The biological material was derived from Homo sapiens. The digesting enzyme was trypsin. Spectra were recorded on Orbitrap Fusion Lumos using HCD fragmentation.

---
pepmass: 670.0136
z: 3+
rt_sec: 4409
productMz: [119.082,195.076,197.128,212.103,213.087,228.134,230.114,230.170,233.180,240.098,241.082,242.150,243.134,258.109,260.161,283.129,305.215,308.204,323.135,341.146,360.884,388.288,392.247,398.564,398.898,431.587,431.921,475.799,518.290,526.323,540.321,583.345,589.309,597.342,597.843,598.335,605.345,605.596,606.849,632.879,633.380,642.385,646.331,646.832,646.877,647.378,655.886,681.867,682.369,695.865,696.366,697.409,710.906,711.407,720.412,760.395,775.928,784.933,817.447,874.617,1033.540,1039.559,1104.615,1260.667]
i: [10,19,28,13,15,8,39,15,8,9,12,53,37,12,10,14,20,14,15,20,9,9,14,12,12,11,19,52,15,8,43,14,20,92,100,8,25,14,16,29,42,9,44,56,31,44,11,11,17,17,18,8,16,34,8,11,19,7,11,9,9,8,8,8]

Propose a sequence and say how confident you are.
(+304.21)-SGS(+79.97)K(+304.21)ENVQETQI 95%

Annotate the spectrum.
597.843 b6-H3PO4²⁺+i, 597.342 b6-H3PO4²⁺, 646.832 b6²⁺+i, 242.150 y2-H2O, 475.799 b4-H3PO4²⁺, 646.331 b6²⁺, 647.378 b7-H3PO4²⁺+i, 540.321 b5-H3PO4²⁺, 243.134 y2-NH3, 646.877 b7-H3PO4²⁺, 589.309 b5²⁺, 305.215 tag ion, 696.366 b7²⁺+i, 695.865 b7²⁺, 710.906 b8-H3PO4²⁺, 518.290 b3-H3PO4, 392.247 b1, 260.161 y2

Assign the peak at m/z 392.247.
That peak, m/z 392.247, is b1: the first residue (S), charge 1+.